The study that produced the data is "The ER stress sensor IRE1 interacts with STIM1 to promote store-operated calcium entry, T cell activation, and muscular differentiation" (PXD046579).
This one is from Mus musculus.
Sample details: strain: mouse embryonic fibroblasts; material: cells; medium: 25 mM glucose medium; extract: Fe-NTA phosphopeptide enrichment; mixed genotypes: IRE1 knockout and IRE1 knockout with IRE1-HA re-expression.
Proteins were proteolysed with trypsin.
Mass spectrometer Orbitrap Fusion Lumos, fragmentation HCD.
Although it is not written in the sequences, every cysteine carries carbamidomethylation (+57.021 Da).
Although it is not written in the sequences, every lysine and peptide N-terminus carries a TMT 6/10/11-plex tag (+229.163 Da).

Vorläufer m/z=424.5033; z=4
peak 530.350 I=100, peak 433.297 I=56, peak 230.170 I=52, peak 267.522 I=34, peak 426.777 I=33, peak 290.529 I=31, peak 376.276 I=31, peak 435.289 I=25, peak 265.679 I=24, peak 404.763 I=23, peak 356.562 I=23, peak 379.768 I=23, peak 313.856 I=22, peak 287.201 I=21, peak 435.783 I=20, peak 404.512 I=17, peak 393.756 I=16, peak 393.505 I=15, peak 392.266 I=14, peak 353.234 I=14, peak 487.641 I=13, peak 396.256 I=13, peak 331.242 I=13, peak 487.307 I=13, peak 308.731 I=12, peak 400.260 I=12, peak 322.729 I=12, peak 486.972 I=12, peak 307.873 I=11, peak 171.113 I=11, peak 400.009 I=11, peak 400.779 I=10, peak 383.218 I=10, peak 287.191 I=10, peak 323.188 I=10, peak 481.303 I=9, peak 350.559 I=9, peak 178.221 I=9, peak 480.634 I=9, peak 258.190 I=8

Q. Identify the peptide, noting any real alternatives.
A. GKRS(+79.97)PTPGK (0.90); alternatively GKRSPT(+79.97)PGK (0.05)
The doubt is over which residue is modified.

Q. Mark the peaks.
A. y3 at 530.350, y2 at 433.297, whole tag at 230.170, b3^3+ at 267.522, y1 at 376.276, b4-H3PO4^2+ at 435.289, y3^2+ at 265.679, b3-NH3^2+ at 392.266, precursor-H3PO4^4+ 13C at 400.260, b2^2+ at 322.729, precursor-H3PO4^4+ at 400.009, b3^2+ at 400.779, b1 at 287.191, b4^3+ at 323.188

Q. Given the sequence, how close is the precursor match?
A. Theory gives m/z 424.5035; the error is then -0.5 ppm.